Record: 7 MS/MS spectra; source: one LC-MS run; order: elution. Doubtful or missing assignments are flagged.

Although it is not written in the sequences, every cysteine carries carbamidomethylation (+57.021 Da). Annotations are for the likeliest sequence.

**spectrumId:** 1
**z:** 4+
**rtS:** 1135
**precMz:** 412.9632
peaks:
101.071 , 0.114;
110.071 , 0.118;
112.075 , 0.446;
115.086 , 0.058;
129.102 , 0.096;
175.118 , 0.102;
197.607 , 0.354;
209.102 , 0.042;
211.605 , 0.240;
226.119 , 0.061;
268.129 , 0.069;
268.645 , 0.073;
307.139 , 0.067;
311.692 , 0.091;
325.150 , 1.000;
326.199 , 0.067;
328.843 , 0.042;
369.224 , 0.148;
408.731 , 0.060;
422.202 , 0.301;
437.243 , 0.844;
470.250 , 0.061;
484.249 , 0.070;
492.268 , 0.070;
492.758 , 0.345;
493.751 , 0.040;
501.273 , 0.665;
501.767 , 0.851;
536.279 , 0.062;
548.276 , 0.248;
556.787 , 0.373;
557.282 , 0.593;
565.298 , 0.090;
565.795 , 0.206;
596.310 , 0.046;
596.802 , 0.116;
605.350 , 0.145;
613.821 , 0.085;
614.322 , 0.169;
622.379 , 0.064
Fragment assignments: 175.118 (y1 +R), 369.224 (y3 +PP), 622.379 (y5 +PR), 311.692 (y5²⁺), 408.731 (y7²⁺ +GH), 437.243 (y8²⁺ +G), 501.273 (y9²⁺ +Q), 565.298 (y10²⁺ +Q), 613.821 (y11²⁺ +P), 605.350 (y5-NH3), 492.758 (y9-NH3²⁺), 556.787 (y10-NH3²⁺), 101.071 (imm Q), 110.071 (imm H)
Best match: [Carbamyl]-PQGPPQQGGHPRPPR
Certainty: 90%
Other contenders: none in contention
Modifications: carbamylation on the N-terminus
Precursor error: -6.4 ppm
Protein's organism: Homo sapiens

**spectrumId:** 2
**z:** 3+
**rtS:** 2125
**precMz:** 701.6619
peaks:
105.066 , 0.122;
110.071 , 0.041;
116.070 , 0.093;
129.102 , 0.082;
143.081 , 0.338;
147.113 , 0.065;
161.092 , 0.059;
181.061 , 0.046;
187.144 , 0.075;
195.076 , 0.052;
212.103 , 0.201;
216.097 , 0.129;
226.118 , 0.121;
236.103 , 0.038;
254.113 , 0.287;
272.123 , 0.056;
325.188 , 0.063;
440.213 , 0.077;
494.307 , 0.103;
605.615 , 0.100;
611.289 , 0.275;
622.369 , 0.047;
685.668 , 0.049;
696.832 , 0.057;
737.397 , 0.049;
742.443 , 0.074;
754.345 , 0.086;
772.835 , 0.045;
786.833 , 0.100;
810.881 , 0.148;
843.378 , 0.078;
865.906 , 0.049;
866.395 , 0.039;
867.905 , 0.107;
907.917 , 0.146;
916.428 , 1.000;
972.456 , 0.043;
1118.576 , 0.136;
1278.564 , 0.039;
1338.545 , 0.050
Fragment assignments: 147.113 (y1 +K), 494.307 (y4 +PHL), 622.369 (y5 +Q), 737.397 (y6 +D), 1118.576 (y9 +PFH), 696.832 (y11²⁺ +NC), 754.345 (y12²⁺ +D), 810.881 (y13²⁺ +L), 867.905 (y14²⁺ +N), 916.428 (y15²⁺ +P), 611.289 (y15³⁺), 272.123 (b2 +[Acetyl]-TQ), 129.102 (y1-H2O), 907.917 (y15-NH3²⁺), 254.113 (b2-H2O), 116.070 (a1), 212.103 (internal PN), 226.118 (internal QP), 325.188 (internal PNL), 440.213 (internal PNLD), 110.071 (imm H)
Best match: [Acetyl]-TQPNLDNCPFHDQPHLK
Certainty: 99%
Other contenders: none in contention
Modifications: acetylation on the N-terminus
Precursor error: -0.0 ppm
Protein's organism: Homo sapiens

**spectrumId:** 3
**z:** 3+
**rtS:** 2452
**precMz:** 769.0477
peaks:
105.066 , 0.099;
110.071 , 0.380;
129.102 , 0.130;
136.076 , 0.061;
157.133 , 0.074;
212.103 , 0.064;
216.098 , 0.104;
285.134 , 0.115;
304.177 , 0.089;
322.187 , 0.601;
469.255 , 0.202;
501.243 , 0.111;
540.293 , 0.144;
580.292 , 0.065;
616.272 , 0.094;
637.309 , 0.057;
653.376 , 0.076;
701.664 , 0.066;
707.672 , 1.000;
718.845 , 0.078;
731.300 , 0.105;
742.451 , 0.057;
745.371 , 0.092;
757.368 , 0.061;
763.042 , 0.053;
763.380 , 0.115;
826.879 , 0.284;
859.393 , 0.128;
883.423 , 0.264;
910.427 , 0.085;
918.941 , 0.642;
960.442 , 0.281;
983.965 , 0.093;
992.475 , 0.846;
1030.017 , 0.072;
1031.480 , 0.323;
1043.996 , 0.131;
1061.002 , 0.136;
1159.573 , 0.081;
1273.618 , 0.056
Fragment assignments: 501.243 (y3 +YYR), 616.272 (y4 +D), 731.300 (y5 +D), 859.393 (y6 +K), 960.442 (y7 +T), 1031.480 (y8 +A), 1159.573 (y9 +K), 580.292 (y9²⁺), 1273.618 (y10 +N), 637.309 (y10²⁺), 718.845 (y11²⁺ +Y), 826.879 (y13²⁺ +SE), 883.423 (y14²⁺ +I), 918.941 (y15²⁺ +A), 992.475 (y16²⁺ +F), 1061.002 (y17²⁺ +H), 707.672 (y17³⁺), 745.371 (y18³⁺ +L), 322.187 (b3 +ALH), 469.255 (b4 +F), 540.293 (b5 +A), 653.376 (b6 +I), 910.427 (y15-NH3²⁺), 983.965 (y16-NH3²⁺), 304.177 (b3-H2O), 157.133 (a2), 763.042 (precursor-H2O³⁺), 285.134 (internal HF), 110.071 (imm H), 136.076 (imm Y), 763.380 (precursor-H2O³⁺+i)
Best match: ALHFAISEYNKATKDDYYR
Certainty: 99%
Other contenders: none in contention
Modifications: none
Precursor error: +1.6 ppm
Protein's organism: Homo sapiens

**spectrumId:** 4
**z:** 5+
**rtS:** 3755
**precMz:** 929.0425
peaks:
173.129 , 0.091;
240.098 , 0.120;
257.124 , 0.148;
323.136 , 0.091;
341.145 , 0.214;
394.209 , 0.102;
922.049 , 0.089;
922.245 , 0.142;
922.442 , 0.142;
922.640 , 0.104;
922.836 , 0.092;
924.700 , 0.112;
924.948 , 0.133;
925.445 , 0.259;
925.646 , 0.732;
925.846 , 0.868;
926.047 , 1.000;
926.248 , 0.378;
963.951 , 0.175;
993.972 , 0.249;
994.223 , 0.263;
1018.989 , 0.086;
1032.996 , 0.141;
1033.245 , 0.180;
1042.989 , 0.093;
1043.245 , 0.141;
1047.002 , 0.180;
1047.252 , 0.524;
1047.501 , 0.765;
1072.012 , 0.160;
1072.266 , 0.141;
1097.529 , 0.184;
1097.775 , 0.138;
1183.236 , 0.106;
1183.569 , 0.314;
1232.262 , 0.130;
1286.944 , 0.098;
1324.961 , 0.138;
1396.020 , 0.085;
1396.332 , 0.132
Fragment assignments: 963.951 (y16²⁺), 1183.236 (y30³⁺), 1232.262 (y31³⁺ +F), 257.124 (b2 +QQ), 1018.989 (y17-H2O²⁺), 240.098 (b2-NH3), 341.145 (b3-NH3), 1047.501 (b19-NH3²⁺), 925.445 (precursor-H2O⁵⁺), 925.646 (precursor-NH3⁵⁺), 925.846 (precursor-NH3⁵⁺+i), 926.047 (precursor-NH3⁵⁺+2i), 926.248 (precursor-NH3⁵⁺+3i), 1183.569 (y30³⁺+i)
Best match: QQTVGGVNYFFDVEVGRTICTKSQPNLDTCAFHEQPELQK
Certainty: 60%
Other contenders: none in contention

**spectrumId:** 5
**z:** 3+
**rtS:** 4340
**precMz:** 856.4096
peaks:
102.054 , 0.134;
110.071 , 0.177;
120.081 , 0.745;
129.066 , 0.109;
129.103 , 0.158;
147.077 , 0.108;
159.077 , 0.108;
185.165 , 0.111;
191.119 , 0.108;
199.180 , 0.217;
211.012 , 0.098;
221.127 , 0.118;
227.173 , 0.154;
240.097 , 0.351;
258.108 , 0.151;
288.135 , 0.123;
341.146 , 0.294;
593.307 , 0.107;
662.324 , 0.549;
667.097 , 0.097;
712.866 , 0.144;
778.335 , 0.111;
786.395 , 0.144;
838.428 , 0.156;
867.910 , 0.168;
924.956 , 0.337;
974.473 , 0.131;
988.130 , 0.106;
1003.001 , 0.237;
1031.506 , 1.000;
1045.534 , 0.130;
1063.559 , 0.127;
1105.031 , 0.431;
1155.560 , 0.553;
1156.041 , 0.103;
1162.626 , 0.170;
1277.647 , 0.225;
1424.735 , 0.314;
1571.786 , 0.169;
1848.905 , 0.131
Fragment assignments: 1063.559 (y9), 1162.626 (y10 +V), 1277.647 (y11 +D), 1424.735 (y12 +F), 712.866 (y12²⁺), 1571.786 (y13 +F), 786.395 (y13²⁺), 1848.905 (y15 +NY), 924.956 (y15²⁺), 974.473 (y16²⁺ +V), 1003.001 (y17²⁺ +G), 1031.506 (y18²⁺ +G), 1105.031 (y19²⁺ +F), 1155.560 (y20²⁺ +T), 258.108 (b2 +EQ), 129.103 (y1-H2O), 1045.534 (y9-H2O), 240.097 (b2-H2O), 341.146 (b3-H2O), 102.054 (a1), 120.081 (imm F)
Best match: EQTFGGVNYFFDVEVGRTICTK
Certainty: 99%
Other contenders: none in contention
Modifications: only the fixed ones
Precursor error: -3.6 ppm
Protein's organism: Homo sapiens

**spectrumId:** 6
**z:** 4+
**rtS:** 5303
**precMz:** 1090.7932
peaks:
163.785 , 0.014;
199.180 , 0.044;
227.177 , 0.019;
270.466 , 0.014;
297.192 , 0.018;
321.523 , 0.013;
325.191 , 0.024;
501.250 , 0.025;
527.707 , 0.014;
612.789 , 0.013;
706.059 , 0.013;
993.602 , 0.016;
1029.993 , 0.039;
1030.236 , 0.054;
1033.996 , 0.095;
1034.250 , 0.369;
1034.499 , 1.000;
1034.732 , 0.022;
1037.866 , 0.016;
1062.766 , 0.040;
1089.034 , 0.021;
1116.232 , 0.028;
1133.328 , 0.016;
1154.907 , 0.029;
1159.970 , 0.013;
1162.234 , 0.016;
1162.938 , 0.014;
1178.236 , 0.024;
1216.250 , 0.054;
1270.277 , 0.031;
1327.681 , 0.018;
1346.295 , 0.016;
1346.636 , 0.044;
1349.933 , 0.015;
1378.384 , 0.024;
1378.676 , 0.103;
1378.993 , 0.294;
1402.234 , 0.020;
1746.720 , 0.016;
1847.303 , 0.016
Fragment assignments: 501.250 (y3 +YYR), 1270.277 (y31³⁺), 1033.996 (y35⁴⁺), 227.177 (b2 +II), 199.180 (a2), 1034.250 (y35⁴⁺+i), 1034.499 (y35⁴⁺+2i)
Best match: IIPGGIYNADLNDEWVQRALHFAISEYNKATKDDYYR via the M+1 peak
Certainty: 55%
Other contenders: none in contention

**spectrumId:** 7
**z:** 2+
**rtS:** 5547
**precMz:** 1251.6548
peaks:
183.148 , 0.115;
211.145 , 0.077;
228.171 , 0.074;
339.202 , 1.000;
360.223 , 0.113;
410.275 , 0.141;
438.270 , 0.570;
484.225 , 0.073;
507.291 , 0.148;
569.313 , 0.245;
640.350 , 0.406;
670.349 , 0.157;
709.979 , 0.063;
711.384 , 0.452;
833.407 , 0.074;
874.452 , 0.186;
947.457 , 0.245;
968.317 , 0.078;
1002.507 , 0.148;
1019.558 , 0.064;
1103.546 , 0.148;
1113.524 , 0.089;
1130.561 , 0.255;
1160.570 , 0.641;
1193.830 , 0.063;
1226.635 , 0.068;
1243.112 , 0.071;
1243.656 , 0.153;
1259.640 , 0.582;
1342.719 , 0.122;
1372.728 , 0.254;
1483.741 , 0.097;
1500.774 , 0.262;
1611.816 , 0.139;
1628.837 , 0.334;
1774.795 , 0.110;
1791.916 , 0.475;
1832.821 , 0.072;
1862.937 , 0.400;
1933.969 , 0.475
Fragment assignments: 360.223 (y3 +NVK), 507.291 (y4 +F), 670.349 (y5 +Y), 833.407 (y6 +Y), 947.457 (y7 +N), 1103.546 (y9 +GV), 1160.570 (y10 +G), 1259.640 (y11 +V), 1372.728 (y12 +I), 1500.774 (y13 +Q), 1628.837 (y14 +Q), 1791.916 (y15 +Y), 1862.937 (y16 +A), 1933.969 (y17 +A), 211.145 (b2 +PL), 339.202 (b3 +Q), 438.270 (b4 +V), 569.313 (b5 +M), 640.350 (b6 +A), 711.384 (b7 +A), 874.452 (b8 +Y), 1002.507 (b9 +Q), 1130.561 (b10 +Q), 1243.656 (b11 +I), 1342.719 (b12 +V), 228.171 (y2-H2O), 1483.741 (y13-NH3), 1611.816 (y14-NH3), 1113.524 (b10-NH3), 1226.635 (b11-NH3), 183.148 (a2), 410.275 (a4), 1243.112 (precursor-NH3²⁺)
Best match: PLQVMAAYQQIVGGVNYYFNVK
Certainty: 90%
Other contenders: none in contention
Modifications: none
Precursor error: +6.9 ppm
Protein's organism: Homo sapiens

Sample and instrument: Species sampled: Homo sapiens. Protein cleavage by trypsin. The peptide ions were fragmented by HCD.